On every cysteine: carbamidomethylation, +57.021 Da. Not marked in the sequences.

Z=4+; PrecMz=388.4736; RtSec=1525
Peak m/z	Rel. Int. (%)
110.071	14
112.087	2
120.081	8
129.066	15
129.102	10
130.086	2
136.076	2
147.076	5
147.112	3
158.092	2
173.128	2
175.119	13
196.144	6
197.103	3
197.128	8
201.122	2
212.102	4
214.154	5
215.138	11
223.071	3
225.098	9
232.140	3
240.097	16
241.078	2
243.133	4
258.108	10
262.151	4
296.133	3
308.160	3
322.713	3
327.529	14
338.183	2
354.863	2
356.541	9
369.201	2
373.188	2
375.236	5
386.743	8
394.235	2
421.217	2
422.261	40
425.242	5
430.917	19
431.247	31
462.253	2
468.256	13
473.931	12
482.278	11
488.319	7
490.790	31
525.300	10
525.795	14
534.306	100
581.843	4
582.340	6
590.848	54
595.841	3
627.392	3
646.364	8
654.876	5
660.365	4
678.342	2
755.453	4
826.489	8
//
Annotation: 175.119: y1 | 262.151: y2 | 375.236: y3 | 488.319: y4 | 322.713: y5^2 | 386.743: y6^2 | 422.261: y7^2 | 490.790: y8^2 | 327.529: y8^3 | 534.306: y9^2 | 356.541: y9^3 | 590.848: y10^2 | 394.235: y10^3 | 654.876: y11^2 | 243.133: b2 | 158.092: y1-NH3 | 627.392: y5-NH3 | 755.453: y6-NH3 | 826.489: y7-NH3 | 482.278: y8-NH3^2 | 525.300: y9-H2O^2 | 525.795: y9-NH3^2 | 581.843: y10-H2O^2 | 582.340: y10-NH3^2 | 646.364: y11-NH3^2 | 215.138: a2 | 173.128: internal IS-CO | 197.103: internal SH-CO | 201.122: internal IS | 225.098: internal SH | 240.097: internal EQ-H2O | 258.108: internal EQ | 296.133: internal SHA | 338.183: internal ISH | 110.071: imm(H) | 112.087: imm(R-NH3)
Proposed peptide: IEQISHAQRLLSR
Estimated probability: 0.99
Modified residues: none; Chemical formula: C66H115N23O20; Calculated monoisotopic mass: 1549.8689 Da; Share of listed intensity explained: 71%; Bond coverage: 11 of 12; Measured neutral mass: 1549.865 Da; Order not fixed by the main ion series: I1-E2

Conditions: Fragmentation method: HCD. Sample: chemically synthesised peptides.